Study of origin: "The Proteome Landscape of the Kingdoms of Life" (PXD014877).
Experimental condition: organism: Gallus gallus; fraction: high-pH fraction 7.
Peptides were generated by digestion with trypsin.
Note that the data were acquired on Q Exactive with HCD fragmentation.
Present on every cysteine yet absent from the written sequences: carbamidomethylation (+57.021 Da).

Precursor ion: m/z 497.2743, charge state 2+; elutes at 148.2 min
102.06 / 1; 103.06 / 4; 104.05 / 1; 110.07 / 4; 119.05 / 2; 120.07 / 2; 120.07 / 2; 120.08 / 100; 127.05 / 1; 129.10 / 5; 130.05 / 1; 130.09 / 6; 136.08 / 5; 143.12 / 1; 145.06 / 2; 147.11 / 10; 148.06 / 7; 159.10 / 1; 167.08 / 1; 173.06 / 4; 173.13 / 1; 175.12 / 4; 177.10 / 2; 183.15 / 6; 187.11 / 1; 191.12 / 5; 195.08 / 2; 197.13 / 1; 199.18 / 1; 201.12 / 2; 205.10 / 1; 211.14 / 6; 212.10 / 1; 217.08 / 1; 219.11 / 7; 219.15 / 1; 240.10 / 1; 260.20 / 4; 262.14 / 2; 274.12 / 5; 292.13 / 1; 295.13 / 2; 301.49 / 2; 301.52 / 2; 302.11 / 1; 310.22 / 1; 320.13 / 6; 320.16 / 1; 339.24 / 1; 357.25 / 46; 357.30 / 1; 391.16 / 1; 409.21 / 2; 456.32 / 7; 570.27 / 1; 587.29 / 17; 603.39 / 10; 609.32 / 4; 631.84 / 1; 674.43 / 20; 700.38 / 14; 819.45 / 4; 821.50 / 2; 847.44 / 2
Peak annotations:
147.11  y1
260.20  y2
357.25  y3
456.32  y4
603.39  y5
674.43  y6
821.50  y7
173.06  b2
320.13  b3
391.16  b4
847.44  b8
129.10  y1-H2O
130.09  y1-NH3
339.24  y3-H2O
302.11  b3-H2O
145.06  a2
292.13  a3
177.10  internal GF-CO
183.15  internal PL-CO
191.12  internal FA-CO
197.13  internal VP
205.10  internal GF
211.14  internal PL
219.11  internal FA
310.22  internal VPL
120.08  immonium F
Suggested sequence: DGFAFVPLK - very strong, 99%
Mods: none | Chemical formula: C49H72N10O12 | Calculated monoisotopic mass: 992.5331 Da | Mass error: +0.9 ppm | Matched intensity: 71% | Residues whose order the peaks leave open: D1-G2